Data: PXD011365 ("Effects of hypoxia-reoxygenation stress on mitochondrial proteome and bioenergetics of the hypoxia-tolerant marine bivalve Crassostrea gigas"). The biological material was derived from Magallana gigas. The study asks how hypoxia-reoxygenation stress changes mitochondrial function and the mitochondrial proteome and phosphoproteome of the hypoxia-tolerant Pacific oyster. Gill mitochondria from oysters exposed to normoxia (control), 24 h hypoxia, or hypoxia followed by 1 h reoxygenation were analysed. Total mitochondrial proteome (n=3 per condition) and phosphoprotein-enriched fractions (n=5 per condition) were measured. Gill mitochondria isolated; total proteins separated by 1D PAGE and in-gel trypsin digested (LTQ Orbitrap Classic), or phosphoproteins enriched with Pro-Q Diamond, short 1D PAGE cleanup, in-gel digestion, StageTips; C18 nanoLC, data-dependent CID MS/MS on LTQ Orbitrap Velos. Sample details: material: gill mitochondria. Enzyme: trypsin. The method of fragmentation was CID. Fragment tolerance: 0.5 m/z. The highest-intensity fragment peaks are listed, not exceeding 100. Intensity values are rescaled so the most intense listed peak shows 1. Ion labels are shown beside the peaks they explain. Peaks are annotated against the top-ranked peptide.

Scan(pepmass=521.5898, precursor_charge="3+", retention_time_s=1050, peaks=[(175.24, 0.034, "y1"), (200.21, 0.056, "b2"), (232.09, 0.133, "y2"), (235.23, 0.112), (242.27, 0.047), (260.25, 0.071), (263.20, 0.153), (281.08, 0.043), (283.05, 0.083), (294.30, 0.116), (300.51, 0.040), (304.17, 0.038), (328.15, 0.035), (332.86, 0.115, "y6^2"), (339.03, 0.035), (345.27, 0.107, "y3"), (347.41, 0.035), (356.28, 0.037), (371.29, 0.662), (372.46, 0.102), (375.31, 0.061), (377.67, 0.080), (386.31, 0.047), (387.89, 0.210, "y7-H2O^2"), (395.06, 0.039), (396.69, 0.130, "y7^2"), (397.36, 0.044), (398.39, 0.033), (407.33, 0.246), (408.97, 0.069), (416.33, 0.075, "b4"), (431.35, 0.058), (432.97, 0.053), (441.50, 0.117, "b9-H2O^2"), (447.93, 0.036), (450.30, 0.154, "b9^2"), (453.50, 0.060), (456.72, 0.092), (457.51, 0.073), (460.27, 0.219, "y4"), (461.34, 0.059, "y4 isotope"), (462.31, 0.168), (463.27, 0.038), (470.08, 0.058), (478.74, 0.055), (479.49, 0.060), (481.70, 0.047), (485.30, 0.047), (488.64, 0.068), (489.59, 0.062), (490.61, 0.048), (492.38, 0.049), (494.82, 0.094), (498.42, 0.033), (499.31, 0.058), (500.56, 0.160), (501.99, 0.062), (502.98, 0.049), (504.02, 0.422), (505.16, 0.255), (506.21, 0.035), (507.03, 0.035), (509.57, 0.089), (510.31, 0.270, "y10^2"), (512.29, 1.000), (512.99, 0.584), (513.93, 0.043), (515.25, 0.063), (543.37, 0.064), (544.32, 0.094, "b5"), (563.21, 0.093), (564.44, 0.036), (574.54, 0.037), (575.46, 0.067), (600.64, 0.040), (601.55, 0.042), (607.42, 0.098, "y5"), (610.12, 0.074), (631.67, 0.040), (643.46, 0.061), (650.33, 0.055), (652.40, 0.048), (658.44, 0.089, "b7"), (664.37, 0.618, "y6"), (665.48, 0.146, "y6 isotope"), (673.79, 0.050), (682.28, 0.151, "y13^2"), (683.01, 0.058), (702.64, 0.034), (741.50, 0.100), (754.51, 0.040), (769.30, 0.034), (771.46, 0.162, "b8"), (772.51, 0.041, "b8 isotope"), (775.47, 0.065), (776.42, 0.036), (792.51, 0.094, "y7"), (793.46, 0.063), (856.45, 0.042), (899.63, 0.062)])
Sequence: AKTDQGGLQGM(ox)DLGR
Assignment confidence: 99%
Could also be: nothing close
Molecular formula: C62H107N21O24S
Calculated mass: 1561.7519 Da
Mass error: -2.7 ppm
Share of listed intensity explained: 30%
Backbone bonds with an ion: 11 of 14
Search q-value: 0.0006
Residues whose order the peaks leave open: A1-K2, T3-D4